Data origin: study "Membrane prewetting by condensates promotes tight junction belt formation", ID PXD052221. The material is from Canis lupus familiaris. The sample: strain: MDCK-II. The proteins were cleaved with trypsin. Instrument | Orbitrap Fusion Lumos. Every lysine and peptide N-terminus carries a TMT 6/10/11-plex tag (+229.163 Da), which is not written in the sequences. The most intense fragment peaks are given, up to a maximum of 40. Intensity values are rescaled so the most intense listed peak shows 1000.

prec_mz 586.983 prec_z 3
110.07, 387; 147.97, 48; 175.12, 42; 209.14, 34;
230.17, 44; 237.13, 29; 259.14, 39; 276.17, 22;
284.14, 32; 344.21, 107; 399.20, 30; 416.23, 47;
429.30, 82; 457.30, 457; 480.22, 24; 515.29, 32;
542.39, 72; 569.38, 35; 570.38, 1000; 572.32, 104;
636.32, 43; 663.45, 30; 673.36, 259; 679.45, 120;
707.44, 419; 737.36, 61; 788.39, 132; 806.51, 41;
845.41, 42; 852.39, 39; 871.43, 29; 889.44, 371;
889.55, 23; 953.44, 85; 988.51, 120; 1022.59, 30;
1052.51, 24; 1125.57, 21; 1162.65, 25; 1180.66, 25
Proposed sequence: NLLHVTDTGVGM(ox)TR
Match confidence: 99%
Modified residues: oxidation on M12
Formula: C71[13C]4H128N21[15N]O24S
Backbone bonds with an ion: 12 of 13
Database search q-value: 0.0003
Residues the ladder does not order: G11-M12
Assignments:
175.12	y1
276.17	y2
480.22	y4
636.32	y6
737.36	y7
852.39	y8
953.44	y9
1052.51	y10
344.21	b1
457.30	b2
570.38	b3
707.44	b4
806.51	b5
1022.59	b7
1180.66	b9
259.14	y2-NH3
416.23	y4-CH4SO
515.29	y5-CH4SO
572.32	y6-CH4SO
673.36	y7-CH4SO
788.39	y8-CH4SO
889.44	y9-CH4SO
988.51	y10-CH4SO
1125.57	y11-CH4SO
889.55	b6-H2O
1162.65	b9-H2O
429.30	a2
542.39	a3
679.45	a4
209.14	internal HV-CO
237.13	internal HV
110.07	imm. H
230.17	intact tag